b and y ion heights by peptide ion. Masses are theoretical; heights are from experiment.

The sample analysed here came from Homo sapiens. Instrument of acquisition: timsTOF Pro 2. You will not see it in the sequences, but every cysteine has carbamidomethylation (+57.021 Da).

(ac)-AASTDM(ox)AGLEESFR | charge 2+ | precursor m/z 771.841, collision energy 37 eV
409.219 247 y3
488.199 428 b5
538.262 714 y4
635.234 533 b6
667.305 609 y5
706.271 209 b7
763.293 200 b8
837.410 999 y7
908.447 599 y8
1055.483 495 y9
1170.510 561 y10
1271.557 219 y11
1358.589 124 y12

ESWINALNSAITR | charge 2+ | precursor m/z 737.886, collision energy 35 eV
276.167 430 y2
389.251 803 y3
403.161 268 b3
460.288 134 y4
516.245 234 b4
547.320 335 y5
630.288 229 b5
661.363 153 y6
701.325 134 b6
774.447 669 y7
814.409 220 b7
845.484 483 y8
959.527 999 y9
1072.611 239 y10
1199.605 124 b11
1258.690 182 y11

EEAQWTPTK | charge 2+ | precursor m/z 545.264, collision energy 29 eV
248.160 126 y2
259.092 103 b2
330.130 90 b3
345.213 332 y3
446.261 442 y4
458.188 126 b4
632.340 999 y5
644.267 66 b5
745.315 66 b6
760.399 155 y6
831.436 312 y7
842.368 61 b7
943.416 85 b8
960.479 33 y8

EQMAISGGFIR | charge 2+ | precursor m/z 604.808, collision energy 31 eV
258.108 143 b2
389.149 88 b3
435.271 45 y3
460.186 195 b4
492.293 39 y4
549.314 289 y5
573.270 56 b5
636.346 999 y6
660.302 25 b6
749.430 582 y7
820.468 636 y8
921.413 38 b9
951.508 407 y9
1079.567 27 y10

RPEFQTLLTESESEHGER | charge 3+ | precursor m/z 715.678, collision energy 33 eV
304.162 195 y2
361.183 178 y3
380.193 407 b6^2+
383.204 164 b3
436.735 296 b7^2+
465.699 198 y8^2+
493.277 460 b8^2+
498.242 181 y4
530.221 289 y9^2+
530.272 111 b4
580.744 247 y10^2+
608.322 219 b10^2+
627.284 122 y5
637.286 366 y11^2+
651.838 77 b11^2+
658.331 174 b5
714.317 97 y6
716.359 999 b12^2+
744.352 185 y13^2+
759.378 153 b6
759.875 157 b13^2+
843.359 282 y7
872.462 324 b7
930.391 198 y8
946.437 292 y16^2+
985.547 268 b8
985.958 73 b17^2+
994.963 275 y17^2+
1059.434 185 y9
1086.594 90 b9
1160.481 285 y10
1215.637 185 b10
1273.566 125 y11

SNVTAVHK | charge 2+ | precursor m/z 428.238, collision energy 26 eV
284.172 394 y2
301.151 218 b3
383.240 192 y3
402.198 247 b4
454.277 352 y4
473.235 275 b5
555.325 858 y5
654.393 999 y6
709.363 330 b7
768.436 349 y7

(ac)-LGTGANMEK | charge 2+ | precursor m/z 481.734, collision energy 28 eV
276.155 297 y2
407.196 200 y3
521.239 144 y4
556.273 80 b6
592.276 999 y5
649.297 94 y6
687.313 43 b7

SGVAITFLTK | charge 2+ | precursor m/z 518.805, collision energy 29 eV
244.129 102 b3
248.160 92 y2
315.166 95 b4
361.245 129 y3
428.250 65 b5
508.313 97 y4
529.298 78 b6
609.361 310 y5
722.445 295 y6
793.482 999 y7
890.498 67 b9
892.550 97 y8
949.572 62 y9

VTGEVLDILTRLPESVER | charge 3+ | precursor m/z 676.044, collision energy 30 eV
387.187 504 b4
486.256 242 b5
490.262 424 y4
543.799 545 y9^2+
599.340 373 b6
599.346 999 b11^2+
600.341 454 y10^2+
655.888 575 b12^2+
656.883 525 y11^2+
714.367 343 b7
714.396 616 y12^2+
716.357 515 y6
770.938 363 y13^2+
820.473 898 y14^2+
829.441 212 y7
884.994 565 y15^2+
913.505 838 y16^2+
940.535 202 b9
964.028 989 y17^2+
985.543 282 y8
1310.768 394 b12

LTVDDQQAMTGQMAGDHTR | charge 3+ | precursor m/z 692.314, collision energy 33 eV
215.139 135 b2
276.167 102 y2
413.226 403 y3
429.234 157 b4
458.209 263 y8^2+
528.253 160 y4
537.243 279 y10^2+
544.261 208 b5
585.274 320 y5
602.763 263 y11^2+
638.282 199 y12^2+
656.311 160 y6
672.320 135 b6
702.311 157 y13^2+
766.341 237 y14^2+
787.352 230 y7
800.378 243 b7
823.854 179 y15^2+
871.416 135 b8
881.368 999 y16^2+
915.410 83 y8
930.902 532 y17^2+
972.432 128 y9
981.426 442 y18^2+
1073.479 138 y10
1204.520 125 y11
1275.557 138 y12
1288.584 163 b12

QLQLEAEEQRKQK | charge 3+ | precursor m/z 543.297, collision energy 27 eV
242.150 161 b2
370.208 223 b3
408.738 243 y6^2+
473.259 193 y7^2+
508.778 454 y8^2+
559.367 129 y4
573.299 320 y9^2+
612.335 99 b5
613.312 169 b10^2+
629.841 226 y10^2+
677.360 176 b11^2+
683.372 25 b6
687.426 121 y5
693.870 999 y11^2+
741.389 114 b12^2+
750.412 290 y12^2+
816.469 27 y6
945.511 196 y7
1016.548 149 y8
1145.591 25 y9
1258.675 84 y10